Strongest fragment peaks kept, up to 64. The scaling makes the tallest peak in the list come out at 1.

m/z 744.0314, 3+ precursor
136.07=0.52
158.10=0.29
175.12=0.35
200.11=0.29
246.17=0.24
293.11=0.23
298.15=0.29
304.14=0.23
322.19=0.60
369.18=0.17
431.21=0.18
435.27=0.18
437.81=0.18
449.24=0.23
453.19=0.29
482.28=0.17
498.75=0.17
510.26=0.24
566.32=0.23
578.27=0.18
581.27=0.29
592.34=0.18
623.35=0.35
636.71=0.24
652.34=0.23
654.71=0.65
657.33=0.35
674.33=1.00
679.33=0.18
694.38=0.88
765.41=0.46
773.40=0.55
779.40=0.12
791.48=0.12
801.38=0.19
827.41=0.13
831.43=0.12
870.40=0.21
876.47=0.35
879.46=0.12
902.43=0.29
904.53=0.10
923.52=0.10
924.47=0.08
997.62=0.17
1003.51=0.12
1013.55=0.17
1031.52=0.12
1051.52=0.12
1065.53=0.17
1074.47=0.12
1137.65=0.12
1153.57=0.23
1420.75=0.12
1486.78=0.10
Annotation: 175.12 [y1+], 674.33 [y6+], 773.40 [y7+], 902.43 [y8+], 322.19 [b3+], 435.27 [b4+], 694.38 [b7+], 765.41 [b8+], 1051.52 [b12+], 827.41 [b17++], 431.21 [y4-NH3+], 581.27 [y10-H2O++]
Possible peptides:
1. IHALMGAAASGANYEVPEAMAR 90%
PTMs: none; Formula: C95H152N28O30S2; Calculated mass: 2229.0671 Da; Precursor mass error: +2.4 ppm; Bonds covered: 10 of 21; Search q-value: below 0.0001; Precursor neutral mass: 2229.072 Da

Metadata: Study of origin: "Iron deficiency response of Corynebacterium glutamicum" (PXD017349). The sample was obtained from Corynebacterium glutamicum ATCC 13032. Sample conditions: strain: ATCC 13032; genotype: wild type; material: cells; medium: glucose minimal medium; time: late exponential phase; treatment: regular iron; dose: 36 µM iron. Protein digestion was performed with trypsin. Acquired on TripleTOF 6600.